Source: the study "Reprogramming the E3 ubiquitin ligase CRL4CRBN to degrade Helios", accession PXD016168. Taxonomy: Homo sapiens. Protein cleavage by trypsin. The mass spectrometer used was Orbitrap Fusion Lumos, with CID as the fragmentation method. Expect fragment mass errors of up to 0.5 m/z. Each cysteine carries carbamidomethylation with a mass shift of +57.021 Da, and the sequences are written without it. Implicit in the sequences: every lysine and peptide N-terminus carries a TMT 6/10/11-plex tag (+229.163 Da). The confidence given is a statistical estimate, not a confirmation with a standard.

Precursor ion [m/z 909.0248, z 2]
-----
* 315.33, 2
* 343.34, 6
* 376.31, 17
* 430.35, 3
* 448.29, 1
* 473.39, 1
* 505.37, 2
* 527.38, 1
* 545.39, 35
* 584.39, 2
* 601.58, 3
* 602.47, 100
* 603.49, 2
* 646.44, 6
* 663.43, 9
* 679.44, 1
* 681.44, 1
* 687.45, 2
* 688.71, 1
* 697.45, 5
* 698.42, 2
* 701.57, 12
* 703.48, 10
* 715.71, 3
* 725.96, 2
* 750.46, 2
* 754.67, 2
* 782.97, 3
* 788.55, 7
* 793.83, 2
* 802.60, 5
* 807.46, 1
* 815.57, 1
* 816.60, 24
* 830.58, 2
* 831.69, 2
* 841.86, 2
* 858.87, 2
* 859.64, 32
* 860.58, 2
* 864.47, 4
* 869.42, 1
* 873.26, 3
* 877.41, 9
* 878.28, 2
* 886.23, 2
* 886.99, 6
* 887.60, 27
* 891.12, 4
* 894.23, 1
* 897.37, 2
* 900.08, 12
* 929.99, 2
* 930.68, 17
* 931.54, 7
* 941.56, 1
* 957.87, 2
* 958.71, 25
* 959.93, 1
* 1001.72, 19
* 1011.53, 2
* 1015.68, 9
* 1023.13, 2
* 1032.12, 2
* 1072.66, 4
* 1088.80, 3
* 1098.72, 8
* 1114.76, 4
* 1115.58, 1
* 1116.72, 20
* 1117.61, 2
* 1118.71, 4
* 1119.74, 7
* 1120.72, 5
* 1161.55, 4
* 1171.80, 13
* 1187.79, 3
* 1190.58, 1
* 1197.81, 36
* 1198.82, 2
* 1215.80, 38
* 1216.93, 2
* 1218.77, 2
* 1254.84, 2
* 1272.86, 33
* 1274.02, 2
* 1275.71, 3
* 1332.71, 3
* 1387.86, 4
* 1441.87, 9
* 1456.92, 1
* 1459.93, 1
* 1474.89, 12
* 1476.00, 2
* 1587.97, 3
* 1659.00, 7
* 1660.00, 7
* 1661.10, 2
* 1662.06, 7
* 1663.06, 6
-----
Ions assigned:
602.47,y3
1215.80,b11
1197.81,b11-H2O
545.39,b3
1272.86,y11
859.64,y6
887.60,b7
958.71,b8
816.60,b6
1116.72,b10
1001.72,y8
930.68,y7
376.31,y1
1171.80,y10
701.57,y4
900.08,p-H2O²⁺
1474.89,y13
703.48,b5
1441.87,b13
1015.68,b9
1098.72,b10-H2O
931.54,y7 M+1
788.55,a6
646.44,b4
343.34,b1
802.60,y5
1114.76,y9
1387.86,y12
430.35,b2
1187.79,a11
1088.80,a10
1274.02,y11 M+1
1117.61,b10 M+1
603.49,y3 M+1
1198.82,b11-H2O M+1
1254.84,y11-H2O
315.33,a1
1216.93,b11 M+1
1476.00,y13 M+1
860.58,y6 M+1
1115.58,y9 M+1
Suggested sequence: ISDTGLAAGTVPEK [near certain, 99%]
Mods: only the fixed ones; Elemental formula: C74[13C]8H139N17[15N]2O26; Intensity explained: 77%; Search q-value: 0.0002; Protein's organism: Homo sapiens; Observed mass: 1816.035 Da; Residues the ladder does not order: P12-E13